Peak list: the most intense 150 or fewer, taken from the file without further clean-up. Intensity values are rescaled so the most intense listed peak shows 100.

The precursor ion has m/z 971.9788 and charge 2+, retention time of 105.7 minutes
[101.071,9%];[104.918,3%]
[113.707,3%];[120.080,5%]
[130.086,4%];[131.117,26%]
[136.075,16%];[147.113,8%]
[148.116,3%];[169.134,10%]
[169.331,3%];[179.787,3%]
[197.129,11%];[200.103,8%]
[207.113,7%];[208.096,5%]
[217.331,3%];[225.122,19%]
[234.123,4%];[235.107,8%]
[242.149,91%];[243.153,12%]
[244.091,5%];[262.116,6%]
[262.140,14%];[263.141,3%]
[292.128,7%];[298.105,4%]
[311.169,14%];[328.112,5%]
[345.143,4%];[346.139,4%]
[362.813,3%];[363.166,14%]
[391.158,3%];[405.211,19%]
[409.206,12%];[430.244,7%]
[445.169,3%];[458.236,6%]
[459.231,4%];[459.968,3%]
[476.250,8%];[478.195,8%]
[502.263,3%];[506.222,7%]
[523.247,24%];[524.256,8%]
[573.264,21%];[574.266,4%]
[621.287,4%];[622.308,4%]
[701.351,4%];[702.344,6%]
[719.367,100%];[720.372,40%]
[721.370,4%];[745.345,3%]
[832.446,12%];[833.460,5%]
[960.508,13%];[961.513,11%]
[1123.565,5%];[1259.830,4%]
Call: LQYAQDTYGAIPVNFDK
Confidence in the match: secure, 99%
Alternative assignments: nothing close
Modified residues: none; Monoisotopic mass: 1941.9472 Da; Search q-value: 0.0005
Fragment annotation:
147.113 → y1
262.140 → y2
409.206 → y3
523.247 → y4
622.308 → y5
719.367 → y6
832.446 → y7
960.508 → y9
1123.565 → y10
242.149 → b2
405.211 → b3
476.250 → b4
130.086 → y1-NH3
506.222 → y4-NH3
701.351 → y6-H2O
702.344 → y6-NH3
225.122 → b2-NH3
458.236 → b4-H2O
459.231 → b4-NH3
169.134 → internal PV-CO
197.129 → internal PV
200.103 → internal AQ
207.113 → internal YA-CO
234.123 → internal NF-CO
235.107 → internal YA
244.091 → internal QD
262.116 → internal NF
292.128 → internal QY
311.169 → internal PVN
363.166 → internal QYA
573.264 → internal PVNFD
101.071 → imm Q
120.080 → imm F
136.075 → imm Y
243.153 → b2 isotope
263.141 → y2 isotope
524.256 → y4 isotope
574.266 → internal PVNFD isotope
720.372 → y6 isotope
721.370 → y6 2nd isotope
961.513 → y9 isotope

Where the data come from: Protein digestion was performed with trypsin. Spectra were recorded on Q Exactive using HCD fragmentation.